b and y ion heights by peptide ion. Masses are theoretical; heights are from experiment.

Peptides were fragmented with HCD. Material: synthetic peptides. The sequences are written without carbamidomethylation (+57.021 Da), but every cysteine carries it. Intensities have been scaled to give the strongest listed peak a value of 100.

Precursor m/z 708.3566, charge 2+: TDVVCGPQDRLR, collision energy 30
175.119 -> 8 y1
217.082 -> 6 b2
288.203 -> 3 y2
316.150 -> 18 b3
392.725 -> 2 y6²⁺
415.219 -> 5 b4
421.236 -> 4 y7²⁺
444.304 -> 19 y3
501.251 -> 5 y8²⁺
550.785 -> 4 y9²⁺
575.249 -> 2 b5
600.319 -> 100 y10²⁺
657.833 -> 3 y11²⁺
784.442 -> 1 y6
841.464 -> 3 y7
972.409 -> 4 b9
1001.495 -> 3 y8
1128.510 -> 2 b10
1241.594 -> 4 b11

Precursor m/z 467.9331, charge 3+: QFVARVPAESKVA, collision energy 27
189.123 -> 28 y2
276.134 -> 11 b2
317.218 -> 7 y3
351.195 -> 43 y7²⁺
375.203 -> 6 b3
404.250 -> 14 y4
478.780 -> 23 y9²⁺
514.298 -> 100 y10²⁺
533.293 -> 19 y5
563.833 -> 76 y11²⁺
604.330 -> 17 y6
637.367 -> 10 y12²⁺
656.872 -> 3 b12²⁺
701.383 -> 40 y7
1085.574 -> 4 b10

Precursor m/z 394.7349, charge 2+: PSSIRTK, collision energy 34
147.113 -> 3 y1
185.092 -> 7 b2
248.160 -> 3 y2
346.208 -> 1 y6²⁺
404.262 -> 4 y3
517.346 -> 4 y4
604.378 -> 35 y5
691.410 -> 100 y6

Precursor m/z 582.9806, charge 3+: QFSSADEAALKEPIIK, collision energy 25
147.113 -> 6 y1
260.197 -> 3 y2
276.134 -> 9 b2
456.300 -> 3 y8²⁺
470.334 -> 6 y4
491.818 -> 9 y9²⁺
556.340 -> 12 y10²⁺
599.376 -> 3 y5
613.853 -> 44 y11²⁺
649.372 -> 69 y12²⁺
692.888 -> 62 y13²⁺
727.471 -> 6 y6
736.404 -> 100 y14²⁺
809.938 -> 9 y15²⁺
840.555 -> 6 y7

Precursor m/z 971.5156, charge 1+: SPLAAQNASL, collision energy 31
185.092 -> 17 b2
298.176 -> 77 b3
369.213 -> 100 b4
404.214 -> 8 y4
440.250 -> 96 b5
532.273 -> 17 y5
568.309 -> 57 b6
603.310 -> 11 y6
682.352 -> 38 b7
753.389 -> 55 b8
840.421 -> 8 b9

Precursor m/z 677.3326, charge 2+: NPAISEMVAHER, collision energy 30
175.119 -> 6 y1
212.103 -> 42 b2
283.140 -> 36 b3
304.162 -> 5 y2
396.224 -> 12 b4
441.220 -> 8 y3
479.724 -> 3 y8²⁺
483.256 -> 2 b5
512.258 -> 17 y4
536.266 -> 4 y9²⁺
571.785 -> 6 y10²⁺
611.326 -> 13 y5
612.299 -> 3 b6
620.311 -> 22 y11²⁺
742.366 -> 18 y6
743.339 -> 3 b7
871.409 -> 15 y7
958.441 -> 100 y8
1071.525 -> 43 y9
1142.562 -> 16 y10

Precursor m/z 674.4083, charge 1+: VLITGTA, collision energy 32
191.103 -> 21 y2
213.160 -> 100 b2
326.244 -> 29 b3
349.172 -> 17 y4
427.292 -> 19 b4
462.256 -> 15 y5
484.313 -> 8 b5

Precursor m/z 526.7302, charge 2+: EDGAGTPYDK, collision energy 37
147.113 -> 11 y1
245.077 -> 12 b2
262.140 -> 27 y2
302.098 -> 24 b3
373.135 -> 2 b4
425.203 -> 11 y3
522.256 -> 100 y4
623.304 -> 6 y5
680.325 -> 26 y6
751.362 -> 20 y7
808.384 -> 87 y8

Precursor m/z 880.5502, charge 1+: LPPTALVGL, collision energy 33
211.144 -> 24 b2
288.192 -> 1 y3
308.197 -> 3 b3
409.245 -> 6 b4
480.282 -> 100 b5
593.366 -> 52 b6
670.413 -> 6 y7
692.434 -> 43 b7
749.456 -> 11 b8
767.466 -> 61 y8

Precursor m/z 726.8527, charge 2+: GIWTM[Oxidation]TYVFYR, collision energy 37
171.113 -> 11 b2
175.119 -> 45 y1
338.182 -> 27 y2
357.192 -> 7 b3
458.240 -> 7 b4
485.251 -> 64 y3
584.319 -> 52 y4
747.382 -> 64 y5
848.430 -> 100 y6
995.466 -> 19 y7
1096.513 -> 19 y8
1282.593 -> 3 y9

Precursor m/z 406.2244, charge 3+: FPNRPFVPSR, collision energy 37
175.119 -> 100 y1
180.106 -> 7 y3²⁺
245.128 -> 31 b2
258.140 -> 6 b4²⁺
262.151 -> 18 y2
303.174 -> 16 y5²⁺
306.666 -> 10 b5²⁺
351.700 -> 8 y6²⁺
359.204 -> 81 y3
429.751 -> 7 y7²⁺
458.272 -> 10 y4
478.261 -> 10 b8²⁺
486.772 -> 40 y8²⁺
515.273 -> 8 b4
535.299 -> 75 y9²⁺
605.341 -> 15 y5
612.325 -> 26 b5
702.393 -> 70 y6
759.394 -> 5 b6
955.515 -> 8 b8

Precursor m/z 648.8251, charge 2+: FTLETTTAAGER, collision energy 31
175.119 -> 7 y1
249.123 -> 40 b2
361.183 -> 12 y3
362.207 -> 4 b3
432.220 -> 17 y4
468.225 -> 2 y9²⁺
491.250 -> 8 b4
503.257 -> 21 y5
524.767 -> 2 y10²⁺
575.291 -> 1 y11²⁺
592.298 -> 2 b5
604.305 -> 32 y6
705.353 -> 51 y7
806.400 -> 100 y8
935.443 -> 74 y9
1048.527 -> 54 y10
1149.575 -> 8 y11

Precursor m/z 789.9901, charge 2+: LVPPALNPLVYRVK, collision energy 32
213.160 -> 2 b2
565.346 -> 1 y4
635.388 -> 9 y11²⁺
683.914 -> 100 y12²⁺
874.551 -> 10 y7
988.594 -> 5 y8
1101.678 -> 2 y9
1172.715 -> 2 y10
1269.768 -> 6 y11
1366.821 -> 5 y12